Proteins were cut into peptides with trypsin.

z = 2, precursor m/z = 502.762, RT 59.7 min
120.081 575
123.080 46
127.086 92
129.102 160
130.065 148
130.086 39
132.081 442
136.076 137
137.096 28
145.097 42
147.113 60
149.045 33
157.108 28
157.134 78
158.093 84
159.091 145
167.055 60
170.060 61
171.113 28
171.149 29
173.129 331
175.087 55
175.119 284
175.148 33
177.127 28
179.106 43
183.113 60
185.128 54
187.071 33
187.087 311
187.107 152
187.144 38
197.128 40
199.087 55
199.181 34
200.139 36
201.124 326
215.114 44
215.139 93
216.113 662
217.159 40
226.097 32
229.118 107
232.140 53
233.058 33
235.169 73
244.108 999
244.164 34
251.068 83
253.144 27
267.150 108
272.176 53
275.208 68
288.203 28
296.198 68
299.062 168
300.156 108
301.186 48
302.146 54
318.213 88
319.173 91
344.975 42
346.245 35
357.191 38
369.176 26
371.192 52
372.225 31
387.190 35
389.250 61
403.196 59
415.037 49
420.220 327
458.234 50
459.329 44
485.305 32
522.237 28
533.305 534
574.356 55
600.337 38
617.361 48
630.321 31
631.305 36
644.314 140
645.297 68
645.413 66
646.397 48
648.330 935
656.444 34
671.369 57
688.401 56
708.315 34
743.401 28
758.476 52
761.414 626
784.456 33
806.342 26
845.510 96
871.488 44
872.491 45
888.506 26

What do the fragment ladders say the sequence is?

Since the precursor at m/z 502.762 has charge 2+, its neutral mass is 1003.509 Da.

y ions in order from the C-terminus, measured from water plus a proton (19.018):
y1 175.119: +156.101 = R
y2 232.140: +57.021 = G
y3 319.173: +87.033 = S
y4 420.220: +101.047 = T
y5 533.305: +113.085 = L/I
y6 648.330: +115.025 = D
y7 761.414: +113.084 = L/I
From the last y ion up to MH+: 243.10 = a gap (could be D + K, or D + Q, or E + N, or G + W, in either order)

Take a proton (1.007) as the start and read the b series from the N-terminus:
b2 244.108: +243.101 = a gap (could be D + Q, or E + N, or G + W, in either order)
b3 357.191: +113.083 = L/I

Result: (243.101 Da)LDLTSGR, incomplete where a mass is shown. L is written for L/I.

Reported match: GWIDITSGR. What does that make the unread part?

243.101: GW, 243.101 by calculation
Peptide mass: 1003.509 Da (calculated).

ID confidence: near certain
Marked peaks: 157.108 [y1-H2O] | 158.093 [y1-NH3] | 159.091 [immonium W] | 175.119 [y1] | 187.144 [IT-CO internal] | 197.128 [IT-H2O internal] | 201.124 [ID-CO internal] | 215.114 [y2-NH3] | 215.139 [IT internal] | 216.113 [a2] | 226.097 [b2-H2O] | 229.118 [ID internal] | 232.140 [y2] | 244.108 [b2] | 302.146 [y3-NH3] | 319.173 [y3] | 357.191 [b3] | 403.196 [y4-NH3] | 420.220 [y4] | 533.305 [y5] | 630.321 [y6-H2O] | 631.305 [y6-NH3] | 648.330 [y6] | 743.401 [y7-H2O] | 761.414 [y7]